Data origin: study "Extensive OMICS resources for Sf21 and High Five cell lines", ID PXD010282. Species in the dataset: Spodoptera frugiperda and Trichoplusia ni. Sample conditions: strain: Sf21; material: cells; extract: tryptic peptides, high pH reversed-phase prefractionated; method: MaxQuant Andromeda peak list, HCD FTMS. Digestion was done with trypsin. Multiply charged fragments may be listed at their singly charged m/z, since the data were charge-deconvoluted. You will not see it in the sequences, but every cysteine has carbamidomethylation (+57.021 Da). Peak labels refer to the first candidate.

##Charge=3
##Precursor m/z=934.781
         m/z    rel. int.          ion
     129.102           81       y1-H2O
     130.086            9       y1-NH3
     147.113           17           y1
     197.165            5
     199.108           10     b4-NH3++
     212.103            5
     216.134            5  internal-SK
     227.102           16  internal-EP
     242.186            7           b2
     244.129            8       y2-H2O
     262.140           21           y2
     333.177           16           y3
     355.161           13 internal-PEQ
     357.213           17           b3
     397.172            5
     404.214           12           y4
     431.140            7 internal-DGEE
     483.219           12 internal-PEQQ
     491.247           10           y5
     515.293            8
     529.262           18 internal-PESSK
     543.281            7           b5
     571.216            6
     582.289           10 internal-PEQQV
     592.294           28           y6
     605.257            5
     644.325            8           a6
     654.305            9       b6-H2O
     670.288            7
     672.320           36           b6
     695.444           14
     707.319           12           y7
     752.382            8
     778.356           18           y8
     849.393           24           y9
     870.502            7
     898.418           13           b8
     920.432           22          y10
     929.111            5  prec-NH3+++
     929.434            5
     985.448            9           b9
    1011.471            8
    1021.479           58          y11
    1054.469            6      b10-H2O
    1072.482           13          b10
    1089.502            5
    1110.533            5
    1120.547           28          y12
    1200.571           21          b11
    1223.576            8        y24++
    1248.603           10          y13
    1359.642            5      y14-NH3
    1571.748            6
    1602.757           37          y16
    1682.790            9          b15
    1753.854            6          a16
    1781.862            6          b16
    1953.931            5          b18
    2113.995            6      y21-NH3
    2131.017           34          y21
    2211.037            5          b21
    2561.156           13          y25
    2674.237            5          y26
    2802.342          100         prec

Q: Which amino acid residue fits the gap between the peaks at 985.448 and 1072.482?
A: The two peaks differ by 87.034; this matches serine (S), residue mass 87.032.

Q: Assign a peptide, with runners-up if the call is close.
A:
  KLDGEEPESSKPEQQVTAAADTSAADK 99%

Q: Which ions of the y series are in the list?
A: y1, y2, y3, y4, y5, y6, y7, y8, y9, y10, y11, y12, y13, y16, y21, y24, y25 and y26.